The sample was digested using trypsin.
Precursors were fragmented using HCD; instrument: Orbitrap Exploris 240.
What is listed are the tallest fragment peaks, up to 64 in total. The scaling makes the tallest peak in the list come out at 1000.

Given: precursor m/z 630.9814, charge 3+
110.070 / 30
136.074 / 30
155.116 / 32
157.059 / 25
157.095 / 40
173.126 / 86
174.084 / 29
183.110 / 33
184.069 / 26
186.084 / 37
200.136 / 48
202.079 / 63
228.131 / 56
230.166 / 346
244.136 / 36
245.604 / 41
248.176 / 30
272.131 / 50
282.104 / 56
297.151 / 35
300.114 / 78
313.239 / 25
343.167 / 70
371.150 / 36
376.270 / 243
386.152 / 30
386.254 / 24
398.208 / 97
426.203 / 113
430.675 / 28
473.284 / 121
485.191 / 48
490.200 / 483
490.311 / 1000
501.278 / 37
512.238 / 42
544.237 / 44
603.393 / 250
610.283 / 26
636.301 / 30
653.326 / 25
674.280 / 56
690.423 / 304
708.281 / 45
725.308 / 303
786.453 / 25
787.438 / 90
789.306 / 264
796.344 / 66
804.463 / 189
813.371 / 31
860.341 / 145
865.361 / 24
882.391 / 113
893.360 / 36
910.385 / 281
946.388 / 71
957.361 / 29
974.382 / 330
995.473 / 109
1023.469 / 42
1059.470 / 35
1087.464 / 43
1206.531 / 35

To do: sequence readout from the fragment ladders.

For the precursor at m/z 630.9814 in charge state 3+, the neutral mass is 1889.922 Da.

With water plus a proton (19.018) as the starting point, the y ladder from the C-terminus reads:
y1 376.270: +357.252 = K(+229.16)
y2 490.311: +114.041 = N
y3 603.393: +113.082 = L/I
y4 690.423: +87.030 = S
y5 804.463: +114.040 = N
MH+ exceeds the last y ion by 1086.47, corresponding to a gap that this step does not resolve

b series, N-terminal end first, starting from the mass of a proton (1.007):
b2 272.131: +271.124 = perhaps D + R (order unknown)
b3 343.167: +71.036 = A
b4 490.200: +147.033 = M(+15.99)
b6 674.280: +184.080 = perhaps P + S (order unknown)
b7 789.306: +115.026 = D
b8 860.341: +71.035 = A
b9 974.382: +114.041 = N
b10 1087.464: +113.082 = L/I

Reading, N- to C-terminus: (271.124 Da)AM[Oxidation](184.080 Da)DANLNSLNK[TMT6plex] (unresolved stretches are given as masses). Any L could be I.

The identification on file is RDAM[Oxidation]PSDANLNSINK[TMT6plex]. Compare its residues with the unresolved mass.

RD accounts for the 271.124 gap (calc. 271.128).
PS accounts for the 184.080 gap (calc. 184.085).
Its calculated mass is 1889.947 Da, and the precursor gives 1889.922.

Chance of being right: 99%
Peak identities: 174.084 is int. NS-CO | 184.069 is int. NS-H2O | 186.084 is int. AN | 200.136 is int. NL-CO | 202.079 is int. NS | 228.131 is int. NL | 230.166 is cleaved tag | 244.136 is a2 | 245.604 is b4 2+ | 272.131 is b2 | 282.104 is int. PSD-H2O | 300.114 is int. PSD | 343.167 is b3 | 371.150 is int. PSDA | 376.270 is y1 | 386.152 is b7-H2O 2+ | 426.203 is b4-CH4SO | 430.675 is b8 2+ | 473.284 is y2-NH3 | 485.191 is int. PSDAN | 490.200 is b4 | 490.311 is y2 | 544.237 is b10 2+ | 603.393 is y3 | 610.283 is b6-CH4SO | 674.280 is b6 | 690.423 is y4 | 725.308 is b7-CH4SO | 786.453 is y5-H2O | 787.438 is y5-NH3 | 789.306 is b7 | 796.344 is b8-CH4SO | 804.463 is y5 | 860.341 is b8 | 910.385 is b9-CH4SO | 946.388 is a9 | 957.361 is b9-NH3 | 974.382 is b9 | 1023.469 is b10-CH4SO | 1059.470 is a10 | 1087.464 is b10